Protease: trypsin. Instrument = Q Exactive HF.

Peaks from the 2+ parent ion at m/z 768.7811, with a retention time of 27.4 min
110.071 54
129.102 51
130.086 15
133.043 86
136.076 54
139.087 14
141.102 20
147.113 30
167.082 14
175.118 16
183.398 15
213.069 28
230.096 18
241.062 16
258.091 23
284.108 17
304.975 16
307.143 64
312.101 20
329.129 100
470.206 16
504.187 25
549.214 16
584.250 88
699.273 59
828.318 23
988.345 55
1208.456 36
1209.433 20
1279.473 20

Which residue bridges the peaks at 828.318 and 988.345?
Difference 160.027, in line with cysteine (C) with carbamidomethylation (residue mass 160.031).

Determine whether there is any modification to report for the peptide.
Yes. Mods: carbamidomethylation on C1, carbamidomethylation on C6, deamidation on N8 and carbamidomethylation on C12.

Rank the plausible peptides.
C(cam)PAGYC(cam)EN(deam)GGYC(cam)K
Confidence in the match: 99%
Other possibilities: -

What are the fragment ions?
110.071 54 ?
129.102 51 y1-H2O
130.086 15 y1-NH3
133.043 86 a1
136.076 54 Imm-Y
139.087 14 ?
141.102 20 ?
147.113 30 y1
167.082 14 ?
175.118 16 ?
183.398 15 ?
213.069 28 ?
230.096 18 a2
241.062 16 ?
258.091 23 b2
284.108 17 ?
304.975 16 ?
307.143 64 y2
312.101 20 ?
329.129 100 b3
470.206 16 y3
504.187 25 ?
549.214 16 b5
584.250 88 y5
699.273 59 y6
828.318 23 y7
988.345 55 y8
1208.456 36 ?
1209.433 20 ?
1279.473 20 y11

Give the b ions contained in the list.
b2, b3 and b5.

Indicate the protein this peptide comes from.
Uncharacterized protein (DPMN_152533, A0A9D4FJQ2), residues 850 to 862; number of other genes with the same peptide: 1.

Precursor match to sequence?
Computed m/z 768.7812, giving -0.2 ppm error.

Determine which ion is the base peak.
For m/z 329.129, the assignment is b3: the first 3 residues (CPA), charge 1+.